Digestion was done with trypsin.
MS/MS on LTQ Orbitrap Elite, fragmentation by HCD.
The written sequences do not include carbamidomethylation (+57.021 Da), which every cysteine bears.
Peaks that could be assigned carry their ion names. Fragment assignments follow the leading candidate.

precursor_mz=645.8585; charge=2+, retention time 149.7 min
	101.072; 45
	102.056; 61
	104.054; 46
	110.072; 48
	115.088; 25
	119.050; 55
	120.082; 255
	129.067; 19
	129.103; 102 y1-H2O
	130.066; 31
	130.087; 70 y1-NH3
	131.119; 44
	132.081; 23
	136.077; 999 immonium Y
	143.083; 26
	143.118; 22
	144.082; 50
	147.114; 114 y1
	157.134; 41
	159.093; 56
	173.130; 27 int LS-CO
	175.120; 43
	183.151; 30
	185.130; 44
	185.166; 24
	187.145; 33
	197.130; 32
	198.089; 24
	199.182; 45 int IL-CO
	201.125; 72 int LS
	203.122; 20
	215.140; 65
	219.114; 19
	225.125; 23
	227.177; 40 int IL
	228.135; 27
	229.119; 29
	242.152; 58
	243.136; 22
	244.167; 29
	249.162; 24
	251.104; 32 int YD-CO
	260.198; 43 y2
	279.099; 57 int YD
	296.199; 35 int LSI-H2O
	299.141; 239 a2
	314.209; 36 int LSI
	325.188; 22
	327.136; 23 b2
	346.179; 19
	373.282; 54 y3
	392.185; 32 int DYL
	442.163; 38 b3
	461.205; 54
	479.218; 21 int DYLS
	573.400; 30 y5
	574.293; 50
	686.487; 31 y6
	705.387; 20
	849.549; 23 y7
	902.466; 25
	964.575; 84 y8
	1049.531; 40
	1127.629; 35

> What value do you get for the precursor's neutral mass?
Applying (m/z − 1.00728) × 2 yields 1289.702 Da.

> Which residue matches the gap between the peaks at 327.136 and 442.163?
Taking the difference yields 115.027, in agreement with aspartate (D), residue mass 115.027.

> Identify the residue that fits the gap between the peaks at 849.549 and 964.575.
The gap amounts to 115.026; the matching residue is aspartate (D) at residue mass 115.027.

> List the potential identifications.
{"YYDYLSILLK": 0.99}

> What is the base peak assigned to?
The identity of the m/z 136.077 peak is immonium Y: the immonium ion of tyrosine.

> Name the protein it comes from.
ATPase expression protein 2, mitochondrial (CAALFM_C306740WA, Q5ADL2), residues 533 to 542.

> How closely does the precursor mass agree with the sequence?
The expected m/z is 645.8526, making the error +9.1 ppm.